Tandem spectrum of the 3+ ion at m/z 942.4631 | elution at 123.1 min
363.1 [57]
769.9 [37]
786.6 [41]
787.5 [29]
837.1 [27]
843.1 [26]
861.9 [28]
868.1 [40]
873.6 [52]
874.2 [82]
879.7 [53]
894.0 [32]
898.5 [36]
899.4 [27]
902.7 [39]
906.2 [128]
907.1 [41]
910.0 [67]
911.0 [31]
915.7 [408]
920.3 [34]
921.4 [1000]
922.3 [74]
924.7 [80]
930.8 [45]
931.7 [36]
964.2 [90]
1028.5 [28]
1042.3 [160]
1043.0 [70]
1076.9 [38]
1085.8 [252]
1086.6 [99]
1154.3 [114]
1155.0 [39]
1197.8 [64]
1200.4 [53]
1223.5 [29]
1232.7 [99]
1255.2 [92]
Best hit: [+42.0106]-M[+15.9949]QNSHSGVNQLGGVFVNGRPLPDSTR
Match confidence: 0.90
Mods: acetylation on the N-terminus and oxidation on M1
Elemental formula: C118H189N39O40S
Mass error: -0.0 ppm
Bond coverage: 8 of 25
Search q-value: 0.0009
Observed mass: 2824.367 Da
Peak identities:
y3 363.1
y22+++ 769.9
y15++ 786.6
y16++ 843.1
y8-NH3 924.7
y18++ 964.2
y20++ 1042.3
y21++ 1085.8
y22++ 1154.3
y23++ 1197.8

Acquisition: Biological source: Mus musculus. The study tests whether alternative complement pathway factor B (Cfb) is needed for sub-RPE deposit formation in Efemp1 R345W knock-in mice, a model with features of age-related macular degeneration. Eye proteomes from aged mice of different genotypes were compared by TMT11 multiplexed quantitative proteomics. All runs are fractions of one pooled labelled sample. The digesting enzyme was trypsin. The peptide ions were fragmented by CID; the mass spectrometer was Orbitrap Fusion Lumos. MS2 resolution: low (0.5 m/z tolerance).